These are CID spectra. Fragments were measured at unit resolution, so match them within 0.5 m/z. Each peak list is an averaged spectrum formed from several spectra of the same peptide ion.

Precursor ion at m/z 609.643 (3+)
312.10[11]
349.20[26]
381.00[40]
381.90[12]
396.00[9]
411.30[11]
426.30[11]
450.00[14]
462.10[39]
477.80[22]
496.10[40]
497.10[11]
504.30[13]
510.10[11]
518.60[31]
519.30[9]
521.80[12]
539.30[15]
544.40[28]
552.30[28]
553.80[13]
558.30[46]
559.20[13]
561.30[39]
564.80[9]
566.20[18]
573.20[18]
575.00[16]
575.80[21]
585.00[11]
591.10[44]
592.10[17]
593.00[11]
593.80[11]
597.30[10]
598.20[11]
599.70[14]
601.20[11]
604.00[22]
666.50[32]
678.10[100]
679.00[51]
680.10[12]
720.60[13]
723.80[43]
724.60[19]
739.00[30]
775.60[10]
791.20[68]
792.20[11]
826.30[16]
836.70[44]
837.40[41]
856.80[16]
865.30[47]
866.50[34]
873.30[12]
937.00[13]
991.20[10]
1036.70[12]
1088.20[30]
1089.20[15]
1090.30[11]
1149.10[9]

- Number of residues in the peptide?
  The peptide is 17 residues long.

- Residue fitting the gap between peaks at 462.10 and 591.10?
  That is a gap of 129.00, so it matches glutamate (E) (residue mass 129.04).

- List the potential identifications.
  PGPEDDKPTVISELSSR [almost certain, 99%]

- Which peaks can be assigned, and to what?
  349.20 y3; 381.00 b4; 381.90 b4 isotope; 396.00 y7++; 462.10 y4; 496.10 b5 or y9++; 518.60 b10++; 558.30 y15+++; 573.20 y5-H2O; 575.00 b11++; 591.10 y5; 592.10 y5 isotope; 666.50 y12++; 678.10 y6; 679.00 y6 isotope; 723.80 y13++; 739.00 b7; 791.20 y7; 792.20 y7 isotope; 836.70 y15++; 865.30 y16++; 991.20 y9; 1088.20 y10; 1089.20 y10 isotope

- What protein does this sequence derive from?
  SH3 and multiple ankyrin repeat domains protein 3 (Shank3, Q9JLU4), residues 1485 to 1501.

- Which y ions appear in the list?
  y3, y4, y5, y6, y7, y9, y10, y12, y13, y15 and y16.